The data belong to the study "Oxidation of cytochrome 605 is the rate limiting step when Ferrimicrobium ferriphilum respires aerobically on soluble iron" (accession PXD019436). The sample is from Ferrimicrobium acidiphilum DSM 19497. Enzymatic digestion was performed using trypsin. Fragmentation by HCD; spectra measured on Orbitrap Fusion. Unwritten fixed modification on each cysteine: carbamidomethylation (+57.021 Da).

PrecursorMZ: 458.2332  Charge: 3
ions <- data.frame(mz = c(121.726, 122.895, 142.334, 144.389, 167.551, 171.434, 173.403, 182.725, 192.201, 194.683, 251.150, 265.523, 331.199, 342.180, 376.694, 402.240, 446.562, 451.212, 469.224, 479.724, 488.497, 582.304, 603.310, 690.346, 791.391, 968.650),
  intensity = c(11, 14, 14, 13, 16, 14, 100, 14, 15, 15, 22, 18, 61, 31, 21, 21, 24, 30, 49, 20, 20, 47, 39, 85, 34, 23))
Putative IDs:
  HLW[+31.9898]ITSSNAPSK - 90%
Mods: dioxidation on W3 | Formula: C60H93N17O20 | Calculated mass: 1371.6783 Da | Precursor mass error: -0.4 ppm | Share of listed intensity explained: 57% | Source protein: Uncharacterized protein (FEAC_22360, A0A0D8FUV7) | Residues: 154-165 | Measured neutral mass: 1371.678 Da | Order taken from the database: H1-L2, S7-N8, P10-K12
Marked peaks:
* 331.199 = y3
* 402.240 = y4
* 603.310 = y6
* 690.346 = y7
* 791.391 = y8
* 251.150 = b2
* 469.224 = b3
* 582.304 = b4
* 342.180 = b5^2
* 451.212 = b3-H2O
* 376.694 = b6-H2O^2